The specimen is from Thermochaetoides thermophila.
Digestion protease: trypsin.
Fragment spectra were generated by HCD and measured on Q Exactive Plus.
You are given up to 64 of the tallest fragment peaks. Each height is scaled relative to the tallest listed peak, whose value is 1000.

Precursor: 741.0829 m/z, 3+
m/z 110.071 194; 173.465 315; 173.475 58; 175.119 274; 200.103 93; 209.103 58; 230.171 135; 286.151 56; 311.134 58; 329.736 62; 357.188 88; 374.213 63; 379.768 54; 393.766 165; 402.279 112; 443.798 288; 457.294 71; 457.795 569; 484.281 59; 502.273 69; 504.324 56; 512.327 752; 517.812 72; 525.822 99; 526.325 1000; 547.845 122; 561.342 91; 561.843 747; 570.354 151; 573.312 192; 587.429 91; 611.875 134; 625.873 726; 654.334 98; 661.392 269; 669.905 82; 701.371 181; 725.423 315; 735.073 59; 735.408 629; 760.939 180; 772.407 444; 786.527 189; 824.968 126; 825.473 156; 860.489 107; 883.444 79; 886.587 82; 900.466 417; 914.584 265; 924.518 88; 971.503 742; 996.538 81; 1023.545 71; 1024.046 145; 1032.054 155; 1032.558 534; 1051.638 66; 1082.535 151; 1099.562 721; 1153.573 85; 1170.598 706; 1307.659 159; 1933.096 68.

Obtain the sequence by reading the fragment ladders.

The precursor at m/z 741.0829 with charge 3+ has a neutral mass of 2220.227 Da.

From a start of water plus a proton (19.018), the y ions read from the C-terminal end:
y1 175.119: +156.101 = R
y3 374.213: +199.094 = a gap that may be A + Q (this step gives no order)
y4 502.273: +128.060 = Q
y5 573.312: +71.039 = A
y6 701.371: +128.059 = Q
y7 772.407: +71.036 = A
y8 900.466: +128.059 = Q
y9 971.503: +71.037 = A
y10 1099.562: +128.059 = Q
y11 1170.598: +71.036 = A
y12 1307.659: +137.061 = H
Whole peptide (MH+) minus the last y ion: 913.58 = residues not identified by this step

Take a proton (1.007) as the start and read the b series from the N-terminus:
b1 587.429: +586.422 = K(+229.16) with the terminal +229.16
b3 786.527: +199.098 = a gap that may be A + Q (this step gives no order)
b4 914.584: +128.057 = Q
b5 1051.638: +137.054 = H

These singly charged ions give only part of the sequence: [TMT6plex]-K[TMT6plex]{199.098}QHAQAQAQAQ{199.094}R.

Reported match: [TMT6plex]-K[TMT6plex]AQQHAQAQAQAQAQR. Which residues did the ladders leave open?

AQ weighs 199.096, for the gap of 199.098.
AQ weighs 199.096, for the gap of 199.094.
Calculated mass 2220.224 Da; observed 2220.227 Da.

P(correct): 99%
Ion assignments: 110.071 -> imm. H; 175.119 -> y1; 200.103 -> internal-AQ; 209.103 -> internal-HA; 230.171 -> intact tag; 286.151 -> y2-NH3; 329.736 -> b2(2+); 357.188 -> y3-NH3; 374.213 -> y3; 393.766 -> b3(2+); 457.795 -> b4(2+); 502.273 -> y4; 517.812 -> b5-NH3(2+); 526.325 -> b5(2+); 561.843 -> b6(2+); 573.312 -> y5; 587.429 -> b1; 625.873 -> b7(2+); 654.334 -> y12(2+); 661.392 -> b8(2+); 701.371 -> y6; 725.423 -> b9(2+); 735.073 -> precursor-H2O(3+); 735.408 -> precursor-NH3(3+); 760.939 -> b10(2+); 772.407 -> y7; 786.527 -> b3; 824.968 -> b11(2+); 825.473 -> b11(2+) M+1; 860.489 -> b12(2+); 883.444 -> y8-NH3; 886.587 -> a4; 900.466 -> y8; 914.584 -> b4; 924.518 -> b13(2+); 971.503 -> y9; 1051.638 -> b5; 1082.535 -> y10-NH3; 1099.562 -> y10; 1153.573 -> y11-NH3; 1170.598 -> y11; 1307.659 -> y12